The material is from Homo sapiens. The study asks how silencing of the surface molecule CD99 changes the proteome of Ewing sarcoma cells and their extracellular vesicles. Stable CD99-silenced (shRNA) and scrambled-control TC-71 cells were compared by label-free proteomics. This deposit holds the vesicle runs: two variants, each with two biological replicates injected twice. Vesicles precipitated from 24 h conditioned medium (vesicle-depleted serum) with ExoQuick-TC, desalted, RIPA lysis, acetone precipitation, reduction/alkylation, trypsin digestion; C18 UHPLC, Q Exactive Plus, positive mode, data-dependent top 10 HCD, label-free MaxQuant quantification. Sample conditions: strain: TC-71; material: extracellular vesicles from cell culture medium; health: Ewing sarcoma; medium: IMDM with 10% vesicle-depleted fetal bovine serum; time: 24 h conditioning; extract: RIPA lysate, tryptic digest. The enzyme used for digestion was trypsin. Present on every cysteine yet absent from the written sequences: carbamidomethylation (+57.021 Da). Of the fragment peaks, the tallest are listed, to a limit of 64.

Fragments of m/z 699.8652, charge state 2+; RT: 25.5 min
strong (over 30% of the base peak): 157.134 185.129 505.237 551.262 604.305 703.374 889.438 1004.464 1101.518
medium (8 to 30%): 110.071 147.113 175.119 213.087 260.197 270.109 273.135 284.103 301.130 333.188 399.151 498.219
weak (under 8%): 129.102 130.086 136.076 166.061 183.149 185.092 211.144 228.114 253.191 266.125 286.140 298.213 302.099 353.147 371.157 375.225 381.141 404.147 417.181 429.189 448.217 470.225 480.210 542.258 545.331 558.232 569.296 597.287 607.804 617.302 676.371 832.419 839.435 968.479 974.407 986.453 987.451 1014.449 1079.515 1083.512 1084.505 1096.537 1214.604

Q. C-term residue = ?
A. Arginine [R].

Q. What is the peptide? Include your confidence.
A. AILPDGEVVGDSAR
Confidence in the match: 0.99

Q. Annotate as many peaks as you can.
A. {"y1": 175.119, "y3": 333.188, "y4": 448.217, "y5": 505.237, "y6": 604.305, "y7": 703.374, "y8": 832.419, "y9": 889.438, "y10": 1004.464, "y11": 1101.518, "y11^2": 551.262, "y12": 1214.604, "y12^2": 607.804, "b2": 185.129, "b3": 298.213, "y10-H2O": 986.453, "y11-H2O": 1083.512, "y11-H2O^2": 542.258, "a2": 157.134, "int(LP-CO)": 183.149, "int(PD-CO)": 185.092, "int(LP)": 211.144, "int(PD)": 213.087, "int(PDG)": 270.109, "int(GEV)": 286.140, "int(DGE)": 302.099, "int(PDGE)": 399.151, "int(PDGEV)": 498.219, "int(PDGEVV)": 597.287, "y10-H2O 13C": 987.451}

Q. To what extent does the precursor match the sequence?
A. Error +0.6 ppm vs. calculated m/z 699.8648.

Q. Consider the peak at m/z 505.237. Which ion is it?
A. The ion y5 accounts for m/z 505.237: the last 5 residues (GDSAR), charge 1+.